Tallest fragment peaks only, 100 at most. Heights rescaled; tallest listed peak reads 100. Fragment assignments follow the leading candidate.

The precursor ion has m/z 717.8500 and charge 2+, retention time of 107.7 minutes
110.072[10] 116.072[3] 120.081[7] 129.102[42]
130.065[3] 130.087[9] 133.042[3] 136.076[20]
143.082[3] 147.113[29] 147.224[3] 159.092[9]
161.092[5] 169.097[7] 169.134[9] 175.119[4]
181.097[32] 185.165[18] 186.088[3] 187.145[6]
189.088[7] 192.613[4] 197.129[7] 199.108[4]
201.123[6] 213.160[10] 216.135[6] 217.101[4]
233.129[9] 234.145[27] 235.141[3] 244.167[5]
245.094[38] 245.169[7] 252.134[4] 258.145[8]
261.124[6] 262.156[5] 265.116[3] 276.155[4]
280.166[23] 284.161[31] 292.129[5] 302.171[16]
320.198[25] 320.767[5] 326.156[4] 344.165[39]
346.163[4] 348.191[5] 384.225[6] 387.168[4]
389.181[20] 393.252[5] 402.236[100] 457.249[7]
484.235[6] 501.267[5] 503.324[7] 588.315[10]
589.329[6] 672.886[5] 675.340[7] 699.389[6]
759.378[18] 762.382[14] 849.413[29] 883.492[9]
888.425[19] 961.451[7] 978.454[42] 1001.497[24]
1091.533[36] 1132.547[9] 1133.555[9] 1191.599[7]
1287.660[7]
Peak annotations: 129.102 y1-H2O, 130.087 y1-NH3, 147.113 y1, 159.092 imm(W), 169.097 PA internal, 169.134 PV-CO internal, 181.097 b2-CH4SO, 185.165 VL-CO internal, 197.129 PV internal, 213.160 VL internal, 216.135 y2-H2O, 217.101 a2, 234.145 y2, 245.094 b2, 280.166 b3-CH4SO, 326.156 b3-H2O, 344.165 b3, 384.225 y4-H2O, 393.252 b4-CH4SO, 402.236 y4, 457.249 b4, 588.315 y5, 762.382 y7, 849.413 y8, 978.454 y9, 1091.533 y10, 1287.660 y12
Putative IDs:
* M(+15.99)PVLESSSWPASK (prob. 0.99)
Mods: oxidation on M1; Calculated monoisotopic mass: 1433.6861 Da; Explained intensity: 58%; Bonds covered: 10 of 12; Protein match: Histone-lysine N-methyltransferase, H3 lysine-36 specific (NSD1, Q96L73); Order taken from the database: P10-A11

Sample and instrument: Taxon: Homo sapiens. The sample: strain: HEK293T; material: cells; method: Q Exactive, data-dependent MS/MS. Proteins were cut into peptides with trypsin. Fragmented using HCD.